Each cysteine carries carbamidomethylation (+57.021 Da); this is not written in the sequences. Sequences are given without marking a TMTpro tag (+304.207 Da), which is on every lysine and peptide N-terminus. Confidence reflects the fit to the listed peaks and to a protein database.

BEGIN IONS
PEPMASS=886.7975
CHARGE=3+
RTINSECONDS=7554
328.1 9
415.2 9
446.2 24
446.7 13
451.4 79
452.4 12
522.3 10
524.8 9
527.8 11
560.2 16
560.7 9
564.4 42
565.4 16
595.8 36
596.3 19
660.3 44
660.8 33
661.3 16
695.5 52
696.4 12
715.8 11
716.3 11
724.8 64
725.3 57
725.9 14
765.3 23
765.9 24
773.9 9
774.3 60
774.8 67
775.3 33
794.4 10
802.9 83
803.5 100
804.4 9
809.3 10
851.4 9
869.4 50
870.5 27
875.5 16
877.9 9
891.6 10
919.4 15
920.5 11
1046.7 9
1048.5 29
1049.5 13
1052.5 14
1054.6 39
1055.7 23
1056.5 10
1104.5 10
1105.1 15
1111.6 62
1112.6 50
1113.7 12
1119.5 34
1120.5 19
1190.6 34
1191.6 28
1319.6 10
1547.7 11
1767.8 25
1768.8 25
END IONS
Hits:
  DVDDGLQ(+0.98)AAEEVGYPVMIK	98%
Precursor mass error: -1.8 ppm
Protein: Acetyl-CoA carboxylase 1 (ACACA, Q13085)
Location: 293-311
Organism: Homo sapiens
Order not shown by the fragments: D1-L6, P15-V16
Peak assignments:
802.9 b13++
451.4 y1+
774.8 b12++
724.8 b11++
1111.6 y7+
695.5 y3+
1112.6 y7+ M+1
660.3 b10++
564.4 y2+
1054.6 y6+
595.8 b9++
1190.6 b9+
1119.5 b8+
1048.5 b7+
1191.6 b9+ M+1
1767.8 b14+
1768.8 b14+ M+1
446.2 y5++
765.3 b12-H2O++
1055.7 y6+ M+1
1120.5 b8+ M+1
565.4 y2+ M+1
875.5 b14-H2O++
919.4 b6+
1049.5 b7+ M+1
452.4 y1+ M+1
696.4 y3+ M+1
715.8 b11-H2O++
920.5 b6+ M+1
1547.7 b12+
527.8 y6++
891.6 y5+
1104.5 b18++
1319.6 b10+
524.8 b7++

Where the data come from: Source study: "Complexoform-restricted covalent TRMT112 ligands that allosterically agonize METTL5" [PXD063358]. Sample species: Homo sapiens. Experimental condition: strain: Ramos; material: cells; extract: streptavidin enrichment of probe-labelled proteins (protein-directed ABPP); method: TMT multiplex, MS3, Orbitrap; multiplexed conditions: DMSO or competitors FWG-1A, FWG-1B, FWG-2A, FWG-2B (50 µM, 3 h) followed by alkyne probes FWG-3A, FWG-3B, FWG-4A, FWG-4B (10 µM, 1 h); fraction: 05. The peptides come from proteins digested with trypsin. Fragmentation = CID. The fragment scans are low resolution (about ±0.5 m/z).